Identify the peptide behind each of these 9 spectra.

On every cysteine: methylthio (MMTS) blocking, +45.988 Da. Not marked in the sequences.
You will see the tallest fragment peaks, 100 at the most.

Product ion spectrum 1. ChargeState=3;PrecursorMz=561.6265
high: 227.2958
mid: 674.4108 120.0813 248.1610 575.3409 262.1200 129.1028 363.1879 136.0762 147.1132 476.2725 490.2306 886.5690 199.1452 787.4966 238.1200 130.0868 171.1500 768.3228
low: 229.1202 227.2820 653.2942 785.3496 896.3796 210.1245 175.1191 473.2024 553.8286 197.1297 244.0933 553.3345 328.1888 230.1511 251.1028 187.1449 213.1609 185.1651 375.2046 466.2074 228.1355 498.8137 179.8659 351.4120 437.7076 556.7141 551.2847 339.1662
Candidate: FNLDYDQIVVLDTK - high, 99%
Mods: none
Calculated mass: 1681.8563 Da
Cleavages seen: 12 of 13
Measured neutral mass: 1681.858 Da
Order not shown by the fragments: F1-N2
Assigned peaks: 120.08 [immonium F]; 129.10 [y1-H2O]; 130.09 [y1-NH3]; 136.08 [immonium Y]; 147.11 [y1]; 171.15 [VV-CO internal]; 185.17 [IV-CO internal]; 199.15 [VV internal]; 213.16 [IV internal]; 228.14 [NL internal]; 229.12 [LD internal]; 230.15 [y2-H2O]; 244.09 [DQ internal]; 248.16 [y2]; 262.12 [b2]; 328.19 [VLD internal]; 363.19 [y3]; 375.20 [b3]; 473.20 [b4-NH3]; 476.27 [y4]; 490.23 [b4]; 575.34 [y5]; 653.29 [b5]; 674.41 [y6]; 768.32 [b6]; 787.50 [y7]; 896.38 [b7]

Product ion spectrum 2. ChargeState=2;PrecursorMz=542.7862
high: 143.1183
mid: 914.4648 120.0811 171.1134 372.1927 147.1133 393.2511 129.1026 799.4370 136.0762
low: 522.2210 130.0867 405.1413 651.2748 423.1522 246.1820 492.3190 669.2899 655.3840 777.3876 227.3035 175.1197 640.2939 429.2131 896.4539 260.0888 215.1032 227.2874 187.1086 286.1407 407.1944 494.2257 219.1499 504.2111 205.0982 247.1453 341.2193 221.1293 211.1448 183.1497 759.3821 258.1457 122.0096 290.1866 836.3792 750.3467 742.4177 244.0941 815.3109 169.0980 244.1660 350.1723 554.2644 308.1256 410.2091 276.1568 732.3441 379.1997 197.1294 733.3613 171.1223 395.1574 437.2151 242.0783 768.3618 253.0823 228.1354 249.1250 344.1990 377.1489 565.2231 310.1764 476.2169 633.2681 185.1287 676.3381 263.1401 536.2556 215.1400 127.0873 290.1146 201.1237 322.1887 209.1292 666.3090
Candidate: AVDGSYVFVK - high, 99%
Mods: none
Calculated mass: 1083.5601 Da
Cleavages seen: 8 of 9
Measured neutral mass: 1083.558 Da
Order not shown by the fragments: A1-V2
Assigned peaks: 120.08 [immonium F]; 129.10 [y1-H2O]; 130.09 [y1-NH3]; 136.08 [immonium Y]; 143.12 [a2]; 147.11 [y1]; 171.11 [b2]; 187.11 [VD-CO internal]; 215.10 [VD internal]; 219.15 [VF-CO internal]; 242.08 [DGS-H2O internal]; 246.18 [y2]; 247.15 [VF internal]; 258.15 [a3]; 260.09 [DGS internal]; 263.14 [YV internal]; 286.14 [b3]; 290.11 [GSY-H2O internal]; 308.13 [GSY internal]; 350.17 [SYV internal]; 393.25 [y3]; 407.19 [GSYV internal]; 410.21 [YVF internal]; 423.15 [DGSY internal]; 492.32 [y4]; 655.38 [y5]; 742.42 [y6]; 799.44 [y7]; 896.45 [y8-H2O]; 914.46 [y8]

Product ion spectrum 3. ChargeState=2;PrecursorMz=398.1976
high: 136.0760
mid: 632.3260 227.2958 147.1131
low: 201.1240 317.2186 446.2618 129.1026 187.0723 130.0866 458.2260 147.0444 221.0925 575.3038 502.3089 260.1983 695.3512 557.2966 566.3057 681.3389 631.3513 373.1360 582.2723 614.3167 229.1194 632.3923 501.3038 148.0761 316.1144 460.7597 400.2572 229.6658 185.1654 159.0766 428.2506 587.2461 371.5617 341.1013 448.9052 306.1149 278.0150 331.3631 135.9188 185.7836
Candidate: YGEEGLK - high, 99%
Mods: none
Calculated mass: 794.3810 Da
Cleavages seen: 6 of 6
Measured neutral mass: 794.381 Da
Order not shown by the fragments: none
Assigned peaks: 129.10 [y1-H2O]; 130.09 [y1-NH3]; 136.08 [immonium Y]; 147.11 [y1]; 159.08 [GE-CO internal]; 187.07 [GE internal]; 221.09 [b2]; 260.20 [y2]; 316.11 [GEE internal]; 317.22 [y3]; 373.14 [GEEG internal]; 428.25 [y4-H2O]; 446.26 [y4]; 557.30 [y5-H2O]; 575.30 [y5]; 614.32 [y6-H2O]; 632.33 [y6]

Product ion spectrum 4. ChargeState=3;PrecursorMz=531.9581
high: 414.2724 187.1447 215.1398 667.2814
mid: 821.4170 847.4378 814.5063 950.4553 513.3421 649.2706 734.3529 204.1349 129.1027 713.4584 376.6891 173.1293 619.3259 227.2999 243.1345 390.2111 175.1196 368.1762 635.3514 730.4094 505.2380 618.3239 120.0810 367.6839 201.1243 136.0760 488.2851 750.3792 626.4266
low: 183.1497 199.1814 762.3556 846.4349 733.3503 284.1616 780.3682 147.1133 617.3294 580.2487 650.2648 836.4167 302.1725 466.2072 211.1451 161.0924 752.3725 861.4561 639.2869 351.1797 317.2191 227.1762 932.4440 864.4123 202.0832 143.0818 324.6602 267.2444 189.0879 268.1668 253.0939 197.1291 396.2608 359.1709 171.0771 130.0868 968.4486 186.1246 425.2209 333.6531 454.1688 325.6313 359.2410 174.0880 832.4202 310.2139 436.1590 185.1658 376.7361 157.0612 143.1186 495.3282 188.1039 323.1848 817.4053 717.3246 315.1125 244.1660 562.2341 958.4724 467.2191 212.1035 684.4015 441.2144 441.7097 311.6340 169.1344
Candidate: GGVHDNSITSIVPLGK - high, 99%
Mods: none
Calculated mass: 1592.8522 Da
Cleavages seen: 12 of 15
Measured neutral mass: 1592.852 Da
Order not shown by the fragments: G1-H4
Assigned peaks: 129.10 [y1-H2O]; 130.09 [y1-NH3]; 147.11 [y1]; 186.12 [a3]; 204.13 [y2]; 268.17 [PLG internal]; 284.16 [SIT-H2O internal]; 302.17 [SIT internal]; 310.21 [IVP internal]; 317.22 [y3]; 323.18 [a4]; 325.63 [b7-NH3++]; 351.18 [b4]; 396.26 [y4-H2O]; 414.27 [y4]; 441.21 [b9++]; 454.17 [HDNS internal]; 466.21 [b5]; 513.34 [y5]; 562.23 [b6-H2O]; 580.25 [b6]; 626.43 [y6]; 639.29 [a7]; 649.27 [b7-H2O]; 667.28 [b7]; 713.46 [y7]; 752.37 [a8]; 762.36 [b8-H2O]; 780.37 [b8]; 814.51 [y8]; 968.45 [b10]

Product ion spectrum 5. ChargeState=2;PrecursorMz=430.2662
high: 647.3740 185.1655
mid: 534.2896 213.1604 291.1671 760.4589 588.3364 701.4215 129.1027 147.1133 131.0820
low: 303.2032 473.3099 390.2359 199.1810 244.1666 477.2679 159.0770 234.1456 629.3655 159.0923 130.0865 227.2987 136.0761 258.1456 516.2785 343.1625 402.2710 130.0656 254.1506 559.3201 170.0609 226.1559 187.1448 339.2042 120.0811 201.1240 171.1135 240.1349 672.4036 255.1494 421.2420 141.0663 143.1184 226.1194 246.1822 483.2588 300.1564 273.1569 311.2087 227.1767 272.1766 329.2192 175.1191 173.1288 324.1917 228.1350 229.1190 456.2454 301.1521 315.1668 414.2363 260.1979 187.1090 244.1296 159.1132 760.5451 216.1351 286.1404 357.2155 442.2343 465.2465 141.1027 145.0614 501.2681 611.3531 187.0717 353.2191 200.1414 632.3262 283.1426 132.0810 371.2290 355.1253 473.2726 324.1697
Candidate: VLLGSVGSK - high, 99%
Mods: none
Calculated mass: 858.5175 Da
Cleavages seen: 8 of 8
Measured neutral mass: 858.518 Da
Order not shown by the fragments: none
Assigned peaks: 129.10 [y1-H2O]; 130.09 [y1-NH3]; 143.12 [LG-CO internal]; 145.06 [GS internal]; 147.11 [y1]; 171.11 [LG internal]; 185.17 [a2]; 187.11 [y4-NH3++]; 199.18 [LL-CO internal]; 213.16 [b2]; 216.14 [y2-H2O]; 226.12 [GSV-H2O internal]; 227.18 [LL internal]; 234.15 [y2]; 240.13 [LGS-H2O internal]; 244.13 [GSV internal]; 258.15 [LGS internal]; 273.16 [y3-H2O]; 291.17 [y3]; 301.15 [GSVG internal]; 324.19 [y7++]; 357.22 [LGSV internal]; 371.23 [LLGS internal]; 390.24 [y4]; 477.27 [y5]; 516.28 [y6-H2O]; 534.29 [y6]; 629.37 [y7-H2O]; 647.37 [y7]; 760.46 [y8]

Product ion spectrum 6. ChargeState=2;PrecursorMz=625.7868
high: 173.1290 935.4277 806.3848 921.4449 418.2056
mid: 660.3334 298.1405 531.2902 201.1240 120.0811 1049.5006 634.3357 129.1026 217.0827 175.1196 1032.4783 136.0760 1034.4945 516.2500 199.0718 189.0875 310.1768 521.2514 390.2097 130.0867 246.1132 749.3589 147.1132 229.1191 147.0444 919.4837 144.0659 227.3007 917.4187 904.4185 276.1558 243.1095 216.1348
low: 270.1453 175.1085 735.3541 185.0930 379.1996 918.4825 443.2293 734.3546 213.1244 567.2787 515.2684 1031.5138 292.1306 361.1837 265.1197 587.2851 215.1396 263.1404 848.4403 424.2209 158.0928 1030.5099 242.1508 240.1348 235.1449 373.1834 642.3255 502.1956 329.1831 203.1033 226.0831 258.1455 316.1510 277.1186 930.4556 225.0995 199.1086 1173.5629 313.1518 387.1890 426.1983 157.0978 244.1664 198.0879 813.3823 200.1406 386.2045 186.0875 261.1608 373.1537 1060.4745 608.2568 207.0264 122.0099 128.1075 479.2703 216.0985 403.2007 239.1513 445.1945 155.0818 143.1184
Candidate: DTVEGDLMSQR - high, 99%
Mods: none
Calculated mass: 1249.5609 Da
Cleavages seen: 8 of 10
Measured neutral mass: 1249.559 Da
Order not shown by the fragments: D1-T2, S9-Q10
Assigned peaks: 158.09 [y1-NH3]; 175.12 [y1]; 189.09 [a2]; 199.07 [b2-H2O]; 217.08 [b2]; 298.14 [b3-H2O]; 316.15 [b3]; 373.18 [y3-NH3]; 387.19 [TVEG internal]; 390.21 [y3]; 445.19 [b4]; 521.25 [y4]; 634.34 [y5]; 749.36 [y6]; 806.38 [y7]; 917.42 [y8-H2O]; 935.43 [y8]; 1034.49 [y9]

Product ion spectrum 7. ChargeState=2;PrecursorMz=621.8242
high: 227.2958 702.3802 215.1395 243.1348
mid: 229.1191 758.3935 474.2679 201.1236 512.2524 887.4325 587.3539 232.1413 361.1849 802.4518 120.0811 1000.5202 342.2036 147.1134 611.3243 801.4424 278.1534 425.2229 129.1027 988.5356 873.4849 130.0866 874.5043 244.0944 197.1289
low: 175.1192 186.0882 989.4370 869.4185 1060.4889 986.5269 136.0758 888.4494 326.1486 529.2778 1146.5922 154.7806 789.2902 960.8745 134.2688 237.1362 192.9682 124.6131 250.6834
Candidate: ELLEFVSFMK - high, 99%
Mods: none
Calculated mass: 1241.6366 Da
Cleavages seen: 8 of 9
Measured neutral mass: 1241.634 Da
Order not shown by the fragments: E1-L2
Assigned peaks: 120.08 [immonium F]; 129.10 [y1-H2O]; 130.09 [y1-NH3]; 147.11 [y1]; 215.14 [a2]; 243.13 [b2]; 278.15 [y2]; 425.22 [y3]; 512.25 [y4]; 611.32 [y5]; 758.39 [y6]; 869.42 [y7-H2O]; 887.43 [y7]; 1000.52 [y8]

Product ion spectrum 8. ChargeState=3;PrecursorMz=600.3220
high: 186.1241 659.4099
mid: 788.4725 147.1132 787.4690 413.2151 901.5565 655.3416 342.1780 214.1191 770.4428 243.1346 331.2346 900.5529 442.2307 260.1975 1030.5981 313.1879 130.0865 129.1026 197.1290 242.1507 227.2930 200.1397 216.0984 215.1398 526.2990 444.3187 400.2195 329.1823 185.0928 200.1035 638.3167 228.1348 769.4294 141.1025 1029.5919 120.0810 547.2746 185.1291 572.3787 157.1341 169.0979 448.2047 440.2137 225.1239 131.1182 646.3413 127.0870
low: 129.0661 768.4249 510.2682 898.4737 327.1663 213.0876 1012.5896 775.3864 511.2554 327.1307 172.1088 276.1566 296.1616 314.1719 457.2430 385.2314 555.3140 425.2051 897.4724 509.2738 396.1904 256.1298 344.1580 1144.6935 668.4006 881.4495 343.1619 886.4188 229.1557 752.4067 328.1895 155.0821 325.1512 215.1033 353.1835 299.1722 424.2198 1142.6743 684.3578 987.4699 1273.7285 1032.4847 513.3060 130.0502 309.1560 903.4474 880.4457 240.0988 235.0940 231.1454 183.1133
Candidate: NIDVLLVEQEVVGDEK - high, 99%
Mods: none
Calculated mass: 1797.9360 Da
Cleavages seen: 13 of 15
Measured neutral mass: 1797.944 Da
Order not shown by the fragments: N1-I2, G13-D14
Assigned peaks: 129.10 [y1-H2O]; 130.09 [y1-NH3]; 147.11 [y1]; 200.14 [a2]; 228.13 [b2]; 276.16 [y2]; 325.15 [b3-H2O]; 343.16 [b3]; 424.22 [b4-H2O]; 425.21 [b4-NH3]; 442.23 [b4]; 448.20 [y4]; 547.27 [y5]; 555.31 [b5]; 646.34 [y6]; 668.40 [b6]; 775.39 [y7]; 886.42 [y8-NH3]; 903.45 [y8]; 1032.48 [y9]

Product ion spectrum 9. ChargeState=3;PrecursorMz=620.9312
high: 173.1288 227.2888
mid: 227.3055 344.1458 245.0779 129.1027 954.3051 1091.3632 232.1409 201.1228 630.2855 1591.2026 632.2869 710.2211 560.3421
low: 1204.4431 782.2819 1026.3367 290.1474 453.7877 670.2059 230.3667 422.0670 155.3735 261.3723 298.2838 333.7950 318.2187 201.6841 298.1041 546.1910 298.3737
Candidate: TVDEVILHFGSMCCSK - fairly high, 90%
Mods: only the fixed ones
Calculated mass: 1859.7748 Da
Cleavages seen: 4 of 15
Measured neutral mass: 1859.772 Da
Order not shown by the fragments: T1-V2, D3-I6, F9-K16
Assigned peaks: 129.10 [y1-H2O]; 173.13 [a2]; 201.12 [b2]; 344.15 [VDE internal]; 546.19 [y9++]; 954.31 [y8]; 1091.36 [y9]; 1204.44 [y10]

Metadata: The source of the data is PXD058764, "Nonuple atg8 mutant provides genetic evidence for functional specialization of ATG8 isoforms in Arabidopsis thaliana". The sample analysed here came from Arabidopsis thaliana. The sample: strain: Col-0; material: seedlings, 7-day-old; extract: streptavidin pull-down of biotinylated proteins, on-bead trypsin digest. The protease here was trypsin. Acquisition: HCD on Orbitrap Exploris 480.